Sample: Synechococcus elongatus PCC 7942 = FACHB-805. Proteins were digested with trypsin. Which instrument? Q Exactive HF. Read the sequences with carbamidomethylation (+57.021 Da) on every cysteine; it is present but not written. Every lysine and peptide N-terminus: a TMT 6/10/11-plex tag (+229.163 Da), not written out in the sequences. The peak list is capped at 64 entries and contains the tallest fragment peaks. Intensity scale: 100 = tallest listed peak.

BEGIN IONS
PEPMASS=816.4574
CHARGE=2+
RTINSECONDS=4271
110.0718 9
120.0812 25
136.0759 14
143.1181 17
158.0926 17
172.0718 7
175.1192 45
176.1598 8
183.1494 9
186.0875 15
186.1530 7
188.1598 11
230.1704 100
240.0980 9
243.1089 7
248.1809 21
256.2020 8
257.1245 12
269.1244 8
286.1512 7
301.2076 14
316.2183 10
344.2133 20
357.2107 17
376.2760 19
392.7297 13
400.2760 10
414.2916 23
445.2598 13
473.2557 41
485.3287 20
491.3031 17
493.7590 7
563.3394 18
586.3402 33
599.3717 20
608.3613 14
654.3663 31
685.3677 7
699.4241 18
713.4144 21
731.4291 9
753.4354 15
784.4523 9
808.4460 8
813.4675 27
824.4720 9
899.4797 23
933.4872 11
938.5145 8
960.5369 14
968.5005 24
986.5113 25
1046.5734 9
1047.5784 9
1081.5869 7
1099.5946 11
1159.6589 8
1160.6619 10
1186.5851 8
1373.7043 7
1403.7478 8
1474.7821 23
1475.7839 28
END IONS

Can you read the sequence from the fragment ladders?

The 2+ precursor at m/z 816.4574 corresponds to a neutral mass of 1630.900 Da.

In the y series, reading runs from the C-terminus and begins at water plus a proton (19.018):
y1 175.1192: +156.1014 = R
y(n) 933.4872: +758.3680 = a stretch of undetermined residues
y(n) 1046.5734: +113.0862 = L/I
y(n) 1159.6589: +113.0855 = L/I
Subtracting the last y ion from MH+: 472.25 = a gap that could be D + Q, or E + N, or G + W, after taking off the terminal +229.16

b ions read from the N-terminal end; the starting point is a proton (1.007):
b1 344.2133: +343.2060 = N with the terminal +229.16
b2 473.2557: +129.0424 = E
b3 586.3402: +113.0845 = L/I
b4 699.4241: +113.0839 = L/I
b5 813.4675: +114.0434 = N
b6 960.5369: +147.0694 = F

The complement of y 175.1192 lies 497.26 from b 960.5369: a stretch of undetermined residues

That gives NELLNF<gap 497.26>R; these steps do not settle the rest. Leu and Ile weigh the same, so both are written L.

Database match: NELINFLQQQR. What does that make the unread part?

The gap of 497.26 is LQQQ, calculated 497.260.
Its calculated mass is 1630.899 Da, and the precursor gives 1630.900.

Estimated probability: 99%
Ion assignments: 120.08 -> Imm-F; 158.09 -> y1-NH3; 175.12 -> y1; 230.17 -> cleaved tag; 286.15 -> y2-NH3; 316.22 -> a1; 344.21 -> b1; 445.26 -> a2; 473.26 -> b2; 586.34 -> b3; 699.42 -> b4; 813.47 -> b5; 933.49 -> y7; 960.54 -> b6; 1046.57 -> y8; 1047.58 -> y8 13C; 1159.66 -> y9; 1160.66 -> y9 13C